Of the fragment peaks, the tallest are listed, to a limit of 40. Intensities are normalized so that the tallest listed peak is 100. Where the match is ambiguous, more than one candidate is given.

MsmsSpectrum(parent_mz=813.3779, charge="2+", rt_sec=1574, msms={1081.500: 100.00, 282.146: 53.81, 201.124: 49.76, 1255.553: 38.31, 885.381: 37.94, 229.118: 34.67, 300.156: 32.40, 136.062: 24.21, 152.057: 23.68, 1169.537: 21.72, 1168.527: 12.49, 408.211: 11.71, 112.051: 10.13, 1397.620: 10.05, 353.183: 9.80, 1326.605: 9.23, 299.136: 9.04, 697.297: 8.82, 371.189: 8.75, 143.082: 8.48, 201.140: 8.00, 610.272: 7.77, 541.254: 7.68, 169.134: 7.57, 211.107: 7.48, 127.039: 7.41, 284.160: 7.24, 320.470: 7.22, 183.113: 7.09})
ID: EVAASSPVSTSSDSSSK
Confidence in the match: 99%
Other contenders: none close
Chemical formula: C64H108N18O31
Calculated monoisotopic mass: 1624.7428 Da
Error: -0.9 ppm
Intensity explained: 78%
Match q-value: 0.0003
Protein's organism: Drosophila melanogaster
Fragment ions: y4 (408.211); y6 (610.272); y7 (697.297); y9 (885.381); y11 (1081.500); y11 2+ (541.254); y12 (1168.527); y13 (1255.553); y14 (1326.605); y15 (1397.620); b2 (229.118); b3 (300.156); b4 (371.189); b2-H2O (211.107); b3-H2O (282.146); b4-H2O (353.183); a2 (201.124); internal-AA (143.082); internal-SPV (284.160)

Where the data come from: Material from Drosophila melanogaster was analysed. Proteolysis: trypsin. Instrument: Q Exactive; fragmentation: HCD.